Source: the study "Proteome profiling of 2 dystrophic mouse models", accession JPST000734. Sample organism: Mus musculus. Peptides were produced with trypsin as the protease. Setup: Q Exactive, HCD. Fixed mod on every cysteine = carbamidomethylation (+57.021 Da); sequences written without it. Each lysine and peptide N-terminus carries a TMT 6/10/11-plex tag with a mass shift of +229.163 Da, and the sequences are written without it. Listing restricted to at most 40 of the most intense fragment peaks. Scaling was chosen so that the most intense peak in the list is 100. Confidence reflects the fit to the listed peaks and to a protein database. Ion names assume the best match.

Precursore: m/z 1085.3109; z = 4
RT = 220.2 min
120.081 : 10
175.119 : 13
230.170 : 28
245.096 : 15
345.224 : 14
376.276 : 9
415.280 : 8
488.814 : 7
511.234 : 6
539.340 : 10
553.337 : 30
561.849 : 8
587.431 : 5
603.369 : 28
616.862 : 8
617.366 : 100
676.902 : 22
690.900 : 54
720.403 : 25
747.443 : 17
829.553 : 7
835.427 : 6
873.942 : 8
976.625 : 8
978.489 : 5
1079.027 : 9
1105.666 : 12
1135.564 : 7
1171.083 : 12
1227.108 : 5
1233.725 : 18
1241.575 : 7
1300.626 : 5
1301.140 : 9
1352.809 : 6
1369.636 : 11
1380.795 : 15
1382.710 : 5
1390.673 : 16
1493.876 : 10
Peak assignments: y1 (175.119), y3 (345.224), y6 (720.403), y7 (835.427), y11 (1241.575), y12 (1369.636), y15++ (978.489), y17++ (1079.027), y18++ (1135.564), y19++ (1171.083), y21++ (1300.626), b1 (587.431), b3 (829.553), b3++ (415.280), b4 (976.625), b4++ (488.814), b5 (1105.666), b5++ (553.337), b6 (1233.725), b6++ (617.366), b7 (1380.795), b7++ (690.900), b8 (1493.876), b8++ (747.443), a7 (1352.809), int PM(ox) (245.096), F immonium (120.081), cleaved tag (230.170), y21++ isotope (1301.140)
Peptide: KIEFEQFLPM(ox)MQAISNNKDQGGYEDFVEGLR selected as M+1
How sure: 0.80
Other contenders: KIEFEQFLPM(ox)MQ(deam)AISNNKDQGGYEDFVEGLR, probability 0.05
Protein: Myosin light chain 1/3, skeletal muscle isoform (Myl1, P05977)
Precursor neutral mass: 4337.214 Da (M+1 peak)